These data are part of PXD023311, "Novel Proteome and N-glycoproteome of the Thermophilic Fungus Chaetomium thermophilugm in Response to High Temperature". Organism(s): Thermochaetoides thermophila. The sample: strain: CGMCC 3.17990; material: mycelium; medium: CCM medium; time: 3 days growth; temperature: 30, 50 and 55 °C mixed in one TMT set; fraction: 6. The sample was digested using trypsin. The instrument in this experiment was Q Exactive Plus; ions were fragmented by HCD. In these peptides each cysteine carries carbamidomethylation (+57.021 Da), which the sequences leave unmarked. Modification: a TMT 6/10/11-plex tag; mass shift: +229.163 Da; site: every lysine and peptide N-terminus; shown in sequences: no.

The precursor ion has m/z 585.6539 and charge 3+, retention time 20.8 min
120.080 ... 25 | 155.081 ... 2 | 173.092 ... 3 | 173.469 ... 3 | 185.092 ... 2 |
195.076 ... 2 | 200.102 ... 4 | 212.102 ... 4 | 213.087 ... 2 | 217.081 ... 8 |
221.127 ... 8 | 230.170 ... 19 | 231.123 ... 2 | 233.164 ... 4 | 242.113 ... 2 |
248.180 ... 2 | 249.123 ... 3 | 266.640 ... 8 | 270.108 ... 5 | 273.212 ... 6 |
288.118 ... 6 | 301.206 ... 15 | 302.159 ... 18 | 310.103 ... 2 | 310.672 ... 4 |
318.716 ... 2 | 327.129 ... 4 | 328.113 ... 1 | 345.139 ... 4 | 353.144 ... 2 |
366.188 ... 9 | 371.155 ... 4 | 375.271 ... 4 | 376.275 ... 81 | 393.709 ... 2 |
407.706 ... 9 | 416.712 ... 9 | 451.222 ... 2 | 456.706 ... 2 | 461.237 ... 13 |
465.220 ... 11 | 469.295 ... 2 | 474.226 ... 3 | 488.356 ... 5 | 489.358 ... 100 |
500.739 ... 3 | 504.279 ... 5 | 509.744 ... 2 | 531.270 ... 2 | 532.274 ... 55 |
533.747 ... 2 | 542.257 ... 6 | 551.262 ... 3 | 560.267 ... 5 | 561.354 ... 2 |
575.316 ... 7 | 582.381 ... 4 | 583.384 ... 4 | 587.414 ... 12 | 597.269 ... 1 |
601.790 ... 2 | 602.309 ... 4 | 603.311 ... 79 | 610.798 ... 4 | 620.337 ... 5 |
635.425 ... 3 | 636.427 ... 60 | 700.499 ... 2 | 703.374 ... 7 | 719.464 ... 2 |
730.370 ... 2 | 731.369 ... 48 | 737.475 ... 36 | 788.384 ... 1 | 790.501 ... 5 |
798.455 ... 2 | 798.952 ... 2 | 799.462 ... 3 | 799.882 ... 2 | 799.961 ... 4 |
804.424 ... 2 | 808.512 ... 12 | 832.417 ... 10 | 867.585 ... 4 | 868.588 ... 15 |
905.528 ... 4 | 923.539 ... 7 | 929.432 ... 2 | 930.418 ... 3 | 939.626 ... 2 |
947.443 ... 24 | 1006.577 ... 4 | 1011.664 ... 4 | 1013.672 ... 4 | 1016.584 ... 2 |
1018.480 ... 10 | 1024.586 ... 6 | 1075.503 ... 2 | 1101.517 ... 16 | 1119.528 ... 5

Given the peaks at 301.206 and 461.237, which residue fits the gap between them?
The residue matching the gap of 160.031 is cysteine (C) with carbamidomethylation, residue mass 160.031.

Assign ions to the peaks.
376.28 is y1; 489.36 is y2; 636.43 is y3; 318.72 is y3++; 737.48 is y4; 808.51 is y5; 923.54 is y6; 1024.59 is y7; 301.21 is b1; 461.24 is b2; 532.27 is b3; 603.31 is b4; 731.37 is b5; 832.42 is b6; 947.44 is b7; 1018.48 is b8; 1119.53 is b9; 719.46 is y4-H2O; 790.50 is y5-H2O; 905.53 is y6-H2O; 1006.58 is y7-H2O; 929.43 is b7-H2O; 930.42 is b7-NH3; 1101.52 is b9-H2O; 273.21 is a1; 504.28 is a3; 575.32 is a4; 703.37 is a5; 804.42 is a6; 155.08 is int. AT-H2O; 173.09 is int. AT; 200.10 is int. AQ; 217.08 is int. TD; 221.13 is int. TF-CO; 249.12 is int. TF; 270.11 is int. TDA-H2O; 288.12 is int. TDA; 327.13 is int. QTD-H2O; 345.14 is int. QTD; 120.08 is immonium F; 230.17 is intact tag

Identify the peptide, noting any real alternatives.
ACAAQTDATFLK
Estimated probability: 99%
Other contenders: none in contention

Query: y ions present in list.
y1, y2, y3, y4, y5, y6 and y7.

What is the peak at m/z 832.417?
Identity of m/z 832.417: b6 - the first 6 residues (ACAAQT), charge 1+.

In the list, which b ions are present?
b1, b2, b3, b4, b5, b6, b7, b8 and b9.

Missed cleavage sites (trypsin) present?
There are none.